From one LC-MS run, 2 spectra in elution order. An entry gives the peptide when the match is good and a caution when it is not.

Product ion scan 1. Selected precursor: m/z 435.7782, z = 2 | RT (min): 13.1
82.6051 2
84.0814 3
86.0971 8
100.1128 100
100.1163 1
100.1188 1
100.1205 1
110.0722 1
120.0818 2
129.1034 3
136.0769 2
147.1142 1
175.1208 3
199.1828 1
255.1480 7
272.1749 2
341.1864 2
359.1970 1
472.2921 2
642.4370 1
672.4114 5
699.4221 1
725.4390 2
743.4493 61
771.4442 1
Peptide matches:
- VSVLSPLR (confidence 35%)
- something else (confidence 65%)
Fragment assignments:
ion	m/z
y1	175.12
y4	472.29
imm(L/I)	86.10

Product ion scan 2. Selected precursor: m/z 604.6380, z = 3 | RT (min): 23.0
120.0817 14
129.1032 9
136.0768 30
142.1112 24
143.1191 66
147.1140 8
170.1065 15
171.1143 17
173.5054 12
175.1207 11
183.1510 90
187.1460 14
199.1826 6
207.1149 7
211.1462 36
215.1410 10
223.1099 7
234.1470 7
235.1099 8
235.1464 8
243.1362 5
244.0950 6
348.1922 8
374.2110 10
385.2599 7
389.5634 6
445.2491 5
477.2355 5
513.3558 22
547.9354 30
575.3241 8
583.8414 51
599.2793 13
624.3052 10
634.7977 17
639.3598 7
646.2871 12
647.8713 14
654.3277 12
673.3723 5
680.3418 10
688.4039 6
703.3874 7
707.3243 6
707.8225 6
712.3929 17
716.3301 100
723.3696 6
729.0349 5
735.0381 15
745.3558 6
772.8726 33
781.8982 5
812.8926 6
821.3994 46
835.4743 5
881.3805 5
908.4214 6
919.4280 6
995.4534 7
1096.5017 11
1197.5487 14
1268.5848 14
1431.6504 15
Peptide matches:
- AVPIYATTSYVFENSK plus a sodium ion in place of a proton (+21.982 Da), site not determined (confidence 90%)
Fragment assignments:
ion	m/z
y1	147.11
y2	234.15
y3	348.19
y5	646.29
y6	745.36
y7	908.42
y8	995.45
y9	1096.50
y10	1197.55
y10^2	599.28
y11	1268.58
y11^2	634.80
y12	1431.65
y12^2	716.33
y13^2	772.87
y14^2	821.40
y14^3	547.94
b2	171.11
y1-H2O	129.10
y12-H2O^2	707.32
y12-NH3^2	707.82
y14-NH3^2	812.89
a2	143.12
int. PI-CO	183.15
int. YA-CO	207.11
int. PI	211.15
int. YA	235.11
int. PIY	374.21
int. PIYA	445.25
imm(F)	120.08
imm(Y)	136.08

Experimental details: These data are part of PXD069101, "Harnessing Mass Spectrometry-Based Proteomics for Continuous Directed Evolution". The sample was obtained from Saccharomyces cerevisiae. Yeast OrthoRep populations carrying the Arabidopsis methionine synthases AtMS1 or AtMS2 were continuously evolved under rising selenomethionine in methionine-free medium. Label-free untargeted proteomics compared evolved with unevolved (starter) populations of each enzyme to assess target enzyme abundance and host methionine metabolic adaptation. Digestion: trypsin. How were the ions fragmented? By HCD.